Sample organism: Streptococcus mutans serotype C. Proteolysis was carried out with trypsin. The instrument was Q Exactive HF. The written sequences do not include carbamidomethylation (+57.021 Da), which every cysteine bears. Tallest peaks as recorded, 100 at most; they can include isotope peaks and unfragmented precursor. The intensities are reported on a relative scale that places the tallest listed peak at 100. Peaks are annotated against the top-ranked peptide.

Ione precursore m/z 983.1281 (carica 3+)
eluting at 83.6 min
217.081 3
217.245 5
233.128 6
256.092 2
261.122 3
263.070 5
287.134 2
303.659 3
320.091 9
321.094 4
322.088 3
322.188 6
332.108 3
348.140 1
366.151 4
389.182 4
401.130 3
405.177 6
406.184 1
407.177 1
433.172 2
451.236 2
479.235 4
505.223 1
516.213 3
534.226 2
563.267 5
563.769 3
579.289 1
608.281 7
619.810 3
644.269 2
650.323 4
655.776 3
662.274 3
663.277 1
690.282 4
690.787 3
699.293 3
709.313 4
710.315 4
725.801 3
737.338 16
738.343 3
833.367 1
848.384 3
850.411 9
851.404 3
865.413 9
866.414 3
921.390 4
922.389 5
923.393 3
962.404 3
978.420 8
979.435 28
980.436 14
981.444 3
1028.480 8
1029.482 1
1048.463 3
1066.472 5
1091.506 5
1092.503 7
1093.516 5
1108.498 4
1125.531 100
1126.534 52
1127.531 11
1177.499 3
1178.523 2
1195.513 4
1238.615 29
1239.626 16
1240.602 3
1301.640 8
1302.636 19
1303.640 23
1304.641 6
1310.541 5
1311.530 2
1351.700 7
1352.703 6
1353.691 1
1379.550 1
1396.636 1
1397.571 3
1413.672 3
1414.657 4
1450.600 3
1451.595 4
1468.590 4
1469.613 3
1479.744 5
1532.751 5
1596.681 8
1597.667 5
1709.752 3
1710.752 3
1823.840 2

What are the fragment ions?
[(217.081, "internal-ES"), (233.128, "internal-PY-CO"), (261.122, "internal-PY"), (287.134, "internal-SAQ"), (322.188, "y2"), (332.108, "internal-SED"), (348.140, "b3-H2O"), (366.151, "b3"), (389.182, "internal-PYQ"), (405.177, "internal-QEF"), (406.184, "internal-QEF 13C"), (451.236, "y3"), (479.235, "b4"), (563.267, "y9²⁺"), (563.769, "y9²⁺ 13C"), (579.289, "y4"), (608.281, "b5"), (619.810, "y10²⁺"), (650.323, "y5"), (655.776, "b11²⁺"), (690.282, "b12-H2O²⁺"), (690.787, "b12-H2O²⁺ 13C"), (699.293, "b12²⁺"), (725.801, "b13-H2O²⁺"), (833.367, "b7-NH3"), (848.384, "y7-NH3"), (850.411, "b7"), (865.413, "y7"), (866.414, "y7 13C"), (962.404, "b8-NH3"), (979.435, "b8"), (980.436, "b8 13C"), (981.444, "b8 13C2"), (1028.480, "y8"), (1029.482, "y8 13C"), (1048.463, "b9-H2O"), (1066.472, "b9"), (1108.498, "y9-NH3"), (1125.531, "y9"), (1126.534, "y9 13C"), (1127.531, "y9 13C2"), (1177.499, "b10-H2O"), (1195.513, "b10"), (1238.615, "y10"), (1239.626, "y10 13C"), (1310.541, "b11"), (1351.700, "y11"), (1352.703, "y11 13C"), (1379.550, "b12-H2O"), (1397.571, "b12"), (1450.600, "b13-H2O"), (1451.595, "b13-NH3"), (1468.590, "b13"), (1479.744, "y12"), (1532.751, "y13-H2O"), (1596.681, "b14"), (1709.752, "b15"), (1710.752, "b15 13C")]

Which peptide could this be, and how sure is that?
NNHLEELESEDSAQILPYQSAQEFR
Reliability: almost certain
Not ruled out: none found
Probably co-isolated: DM[Oxidation]GLTQPILGPDGFNDEK [z=2] - b2 263.070, b3 320.091, b4 433.172, y4 505.223, y6 709.313, y8 921.390, y9 978.420, y12 1301.640